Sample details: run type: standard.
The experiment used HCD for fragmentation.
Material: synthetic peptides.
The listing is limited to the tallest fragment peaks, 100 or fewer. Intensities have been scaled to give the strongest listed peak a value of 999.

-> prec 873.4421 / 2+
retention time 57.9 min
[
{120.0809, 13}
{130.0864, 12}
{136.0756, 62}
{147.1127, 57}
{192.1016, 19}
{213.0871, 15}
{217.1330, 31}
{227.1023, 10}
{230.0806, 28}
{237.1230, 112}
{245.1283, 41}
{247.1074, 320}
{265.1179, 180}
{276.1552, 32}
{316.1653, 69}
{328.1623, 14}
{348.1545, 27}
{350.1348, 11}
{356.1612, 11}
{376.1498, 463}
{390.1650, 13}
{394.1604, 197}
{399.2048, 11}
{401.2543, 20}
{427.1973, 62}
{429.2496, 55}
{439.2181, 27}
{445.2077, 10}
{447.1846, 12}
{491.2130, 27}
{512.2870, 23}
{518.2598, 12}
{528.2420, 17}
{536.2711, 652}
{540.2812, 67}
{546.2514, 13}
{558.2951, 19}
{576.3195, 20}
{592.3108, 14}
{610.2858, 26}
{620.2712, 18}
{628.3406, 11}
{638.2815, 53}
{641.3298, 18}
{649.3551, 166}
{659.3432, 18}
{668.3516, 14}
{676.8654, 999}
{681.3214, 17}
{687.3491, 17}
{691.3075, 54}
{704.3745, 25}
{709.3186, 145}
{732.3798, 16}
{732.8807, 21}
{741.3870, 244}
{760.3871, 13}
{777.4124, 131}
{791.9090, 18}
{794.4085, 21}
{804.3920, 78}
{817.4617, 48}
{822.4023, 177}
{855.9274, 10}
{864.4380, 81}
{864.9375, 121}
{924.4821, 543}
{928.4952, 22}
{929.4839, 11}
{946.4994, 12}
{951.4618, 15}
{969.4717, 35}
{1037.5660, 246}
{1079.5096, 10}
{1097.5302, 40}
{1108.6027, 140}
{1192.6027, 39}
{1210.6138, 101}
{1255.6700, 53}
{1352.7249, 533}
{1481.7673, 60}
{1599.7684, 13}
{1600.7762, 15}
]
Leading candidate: YTEPFAIFQLPYEK, confident, 99%
Formula: C86H120N16O23
Bond coverage: 13 of 13
Measured neutral mass: 1744.870 Da
Assignments: 147.1127 (y1), 276.1552 (y2), 439.2181 (y3), 536.2711 (y4), 649.3551 (y5), 777.4124 (y6), 924.4821 (y7), 1037.5660 (y8), 1108.6027 (y9), 1255.6700 (y10), 628.3406 (y10(2+)), 1352.7249 (y11), 676.8654 (y11(2+)), 1481.7673 (y12), 741.3870 (y12(2+)), 791.9090 (y13(2+)), 265.1179 (b2), 394.1604 (b3), 491.2130 (b4), 638.2815 (b5), 709.3186 (b6), 822.4023 (b7), 969.4717 (b8), 1097.5302 (b9), 1210.6138 (b10), 1599.7684 (b13), 130.0864 (y1-NH3), 518.2598 (y4-H2O), 760.3871 (y6-NH3), 668.3516 (y11-NH3(2+)), 732.3798 (y12-H2O(2+)), 732.8807 (y12-NH3(2+)), 247.1074 (b2-H2O), 376.1498 (b3-H2O), 620.2712 (b5-H2O), 691.3075 (b6-H2O), 804.3920 (b7-H2O), 951.4618 (b8-H2O), 1079.5096 (b9-H2O), 1192.6027 (b10-H2O), 237.1230 (a2), 610.2858 (a5), 681.3214 (a6), 794.4085 (a7), 864.4380 (p-H2O(2+)), 217.1330 (internal-PF-CO), 227.1023 (internal-EP), 245.1283 (internal-PF), 316.1653 (internal-PFA), 390.1650 (internal-PYE), 429.2496 (internal-PFAI), 445.2077 (internal-EPFA), 576.3195 (internal-PFAIF), 704.3745 (internal-PFAIFQ), 120.0809 (immonium F), 136.0756 (immonium Y), 864.9375 (p-H2O(2+) M+1), 1600.7762 (b13 M+1)